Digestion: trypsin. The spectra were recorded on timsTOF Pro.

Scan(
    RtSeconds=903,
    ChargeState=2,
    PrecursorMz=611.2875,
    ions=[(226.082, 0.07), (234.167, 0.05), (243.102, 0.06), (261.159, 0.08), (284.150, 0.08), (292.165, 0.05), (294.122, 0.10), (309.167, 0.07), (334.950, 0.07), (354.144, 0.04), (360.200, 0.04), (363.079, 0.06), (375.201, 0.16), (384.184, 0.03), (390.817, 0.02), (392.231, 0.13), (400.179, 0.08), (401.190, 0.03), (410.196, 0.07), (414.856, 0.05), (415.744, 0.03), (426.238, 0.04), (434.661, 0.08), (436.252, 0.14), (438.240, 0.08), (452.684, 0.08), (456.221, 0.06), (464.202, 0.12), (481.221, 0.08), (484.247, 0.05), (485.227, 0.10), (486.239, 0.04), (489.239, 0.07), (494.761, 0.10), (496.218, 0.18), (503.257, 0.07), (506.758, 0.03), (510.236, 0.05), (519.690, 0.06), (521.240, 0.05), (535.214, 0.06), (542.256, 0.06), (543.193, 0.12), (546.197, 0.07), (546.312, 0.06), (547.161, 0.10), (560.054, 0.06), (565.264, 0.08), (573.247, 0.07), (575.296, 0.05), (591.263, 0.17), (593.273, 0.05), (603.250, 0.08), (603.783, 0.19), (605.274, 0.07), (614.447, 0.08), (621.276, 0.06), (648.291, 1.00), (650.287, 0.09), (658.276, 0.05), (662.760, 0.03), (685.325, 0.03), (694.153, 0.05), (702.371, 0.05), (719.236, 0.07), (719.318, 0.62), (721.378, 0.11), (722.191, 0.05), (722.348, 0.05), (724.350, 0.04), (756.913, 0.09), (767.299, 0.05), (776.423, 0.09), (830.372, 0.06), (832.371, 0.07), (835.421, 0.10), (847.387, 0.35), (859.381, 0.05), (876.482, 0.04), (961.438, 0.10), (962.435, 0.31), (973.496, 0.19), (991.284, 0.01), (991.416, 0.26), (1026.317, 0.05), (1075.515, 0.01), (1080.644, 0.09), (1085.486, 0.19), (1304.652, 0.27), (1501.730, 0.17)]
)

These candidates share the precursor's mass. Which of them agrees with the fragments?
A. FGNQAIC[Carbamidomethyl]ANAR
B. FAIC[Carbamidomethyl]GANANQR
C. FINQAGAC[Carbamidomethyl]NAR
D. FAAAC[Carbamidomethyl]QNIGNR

Best fit: C

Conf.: 0.90
Peak identities: 261.159 -> b(2), 360.200 -> y(3), 375.201 -> b(3), 481.221 -> y(9)(2+), 486.239 -> b(4)-17, 503.257 -> b(4), 591.263 -> y(5), 648.291 -> y(6), 685.325 -> b(7)-17, 702.371 -> b(7), 719.318 -> y(7), 830.372 -> y(8)-17, 847.387 -> y(8), 961.438 -> y(9)